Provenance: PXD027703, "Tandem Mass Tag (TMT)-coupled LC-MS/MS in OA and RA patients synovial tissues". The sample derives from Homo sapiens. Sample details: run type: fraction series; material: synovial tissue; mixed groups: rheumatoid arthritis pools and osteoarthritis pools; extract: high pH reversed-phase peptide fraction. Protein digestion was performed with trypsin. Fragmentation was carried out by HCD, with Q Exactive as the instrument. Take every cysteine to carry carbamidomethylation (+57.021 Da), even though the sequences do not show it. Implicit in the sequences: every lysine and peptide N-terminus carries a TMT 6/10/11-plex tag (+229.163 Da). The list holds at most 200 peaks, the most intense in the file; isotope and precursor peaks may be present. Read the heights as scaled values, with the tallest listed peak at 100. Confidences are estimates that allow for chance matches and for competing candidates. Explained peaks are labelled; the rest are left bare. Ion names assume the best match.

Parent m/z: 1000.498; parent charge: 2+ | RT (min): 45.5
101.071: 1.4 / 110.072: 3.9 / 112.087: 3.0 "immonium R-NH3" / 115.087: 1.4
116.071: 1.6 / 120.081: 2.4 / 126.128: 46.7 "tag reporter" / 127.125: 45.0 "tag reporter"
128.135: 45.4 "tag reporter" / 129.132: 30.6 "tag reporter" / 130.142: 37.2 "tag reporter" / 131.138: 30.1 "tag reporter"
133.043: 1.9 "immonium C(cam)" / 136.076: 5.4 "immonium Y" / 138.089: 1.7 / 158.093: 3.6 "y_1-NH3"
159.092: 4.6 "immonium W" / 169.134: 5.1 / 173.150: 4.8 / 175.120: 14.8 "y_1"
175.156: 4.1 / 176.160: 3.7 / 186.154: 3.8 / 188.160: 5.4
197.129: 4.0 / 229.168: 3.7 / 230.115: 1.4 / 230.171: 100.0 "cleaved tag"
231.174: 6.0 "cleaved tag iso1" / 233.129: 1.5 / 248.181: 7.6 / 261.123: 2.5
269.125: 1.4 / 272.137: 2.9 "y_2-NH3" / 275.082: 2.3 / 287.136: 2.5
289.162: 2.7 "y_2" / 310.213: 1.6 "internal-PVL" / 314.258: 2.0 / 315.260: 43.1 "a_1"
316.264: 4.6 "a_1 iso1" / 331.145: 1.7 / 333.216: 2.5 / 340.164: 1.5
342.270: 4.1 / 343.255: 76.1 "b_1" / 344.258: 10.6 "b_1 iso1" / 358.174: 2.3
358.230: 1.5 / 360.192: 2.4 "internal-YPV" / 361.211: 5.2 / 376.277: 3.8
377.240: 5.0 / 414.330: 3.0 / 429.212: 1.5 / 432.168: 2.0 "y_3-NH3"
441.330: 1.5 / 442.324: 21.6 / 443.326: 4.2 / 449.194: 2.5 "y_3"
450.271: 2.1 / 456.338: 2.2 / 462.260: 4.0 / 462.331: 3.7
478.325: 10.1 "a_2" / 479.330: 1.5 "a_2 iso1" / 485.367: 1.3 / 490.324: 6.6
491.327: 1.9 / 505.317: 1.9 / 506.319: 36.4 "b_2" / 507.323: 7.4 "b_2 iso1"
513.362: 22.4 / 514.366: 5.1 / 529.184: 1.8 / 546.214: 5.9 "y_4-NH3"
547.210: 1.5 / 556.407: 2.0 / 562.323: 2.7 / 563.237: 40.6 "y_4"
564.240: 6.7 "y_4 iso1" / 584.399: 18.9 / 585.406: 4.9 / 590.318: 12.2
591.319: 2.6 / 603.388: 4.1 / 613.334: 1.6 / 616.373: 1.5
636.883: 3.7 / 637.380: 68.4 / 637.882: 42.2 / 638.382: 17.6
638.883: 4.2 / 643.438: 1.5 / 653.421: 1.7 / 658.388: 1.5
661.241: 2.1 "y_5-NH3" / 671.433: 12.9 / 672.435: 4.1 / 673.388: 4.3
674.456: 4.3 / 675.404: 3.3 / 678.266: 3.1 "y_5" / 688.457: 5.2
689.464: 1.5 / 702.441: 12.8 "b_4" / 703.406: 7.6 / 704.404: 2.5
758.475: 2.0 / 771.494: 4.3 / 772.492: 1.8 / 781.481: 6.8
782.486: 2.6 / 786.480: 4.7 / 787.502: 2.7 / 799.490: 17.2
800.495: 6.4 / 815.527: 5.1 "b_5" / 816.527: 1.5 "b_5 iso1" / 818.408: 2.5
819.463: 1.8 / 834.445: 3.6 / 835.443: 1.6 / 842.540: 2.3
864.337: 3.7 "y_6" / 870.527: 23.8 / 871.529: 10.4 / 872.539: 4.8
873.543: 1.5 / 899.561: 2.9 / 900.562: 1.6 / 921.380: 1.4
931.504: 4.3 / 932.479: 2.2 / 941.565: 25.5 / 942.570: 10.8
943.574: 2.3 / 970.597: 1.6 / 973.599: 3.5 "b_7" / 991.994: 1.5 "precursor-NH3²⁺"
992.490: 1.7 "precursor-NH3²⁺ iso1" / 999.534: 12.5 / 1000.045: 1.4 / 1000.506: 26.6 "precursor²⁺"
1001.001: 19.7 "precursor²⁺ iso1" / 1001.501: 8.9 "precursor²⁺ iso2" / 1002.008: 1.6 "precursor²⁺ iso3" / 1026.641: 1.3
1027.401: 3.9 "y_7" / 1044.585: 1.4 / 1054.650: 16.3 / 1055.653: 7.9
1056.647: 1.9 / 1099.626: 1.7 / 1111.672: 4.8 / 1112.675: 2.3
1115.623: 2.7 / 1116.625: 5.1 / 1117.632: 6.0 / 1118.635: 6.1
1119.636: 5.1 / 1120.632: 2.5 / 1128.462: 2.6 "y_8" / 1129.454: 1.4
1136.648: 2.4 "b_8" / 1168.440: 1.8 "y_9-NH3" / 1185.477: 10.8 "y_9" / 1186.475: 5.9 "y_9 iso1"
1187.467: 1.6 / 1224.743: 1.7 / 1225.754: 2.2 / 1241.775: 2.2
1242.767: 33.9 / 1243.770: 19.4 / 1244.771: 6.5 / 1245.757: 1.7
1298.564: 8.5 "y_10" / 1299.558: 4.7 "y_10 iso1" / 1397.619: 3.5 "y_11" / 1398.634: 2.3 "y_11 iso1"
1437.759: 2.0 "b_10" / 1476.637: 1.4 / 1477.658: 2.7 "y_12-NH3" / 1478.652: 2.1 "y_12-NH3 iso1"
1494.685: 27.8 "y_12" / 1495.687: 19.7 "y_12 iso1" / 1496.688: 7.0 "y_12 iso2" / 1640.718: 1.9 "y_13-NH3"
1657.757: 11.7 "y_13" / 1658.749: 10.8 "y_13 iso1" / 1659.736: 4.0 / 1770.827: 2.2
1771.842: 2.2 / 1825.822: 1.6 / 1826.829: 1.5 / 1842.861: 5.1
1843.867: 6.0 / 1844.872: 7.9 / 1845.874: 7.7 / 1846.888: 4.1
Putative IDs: {"IYPVLGTYWDNCNR": "99%"}
Bond coverage: 13 of 13
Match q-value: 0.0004
From protein: Tubulointerstitial nephritis antigen-like (TINAGL1, Q9GZM7)
Measured neutral mass: 1998.981 Da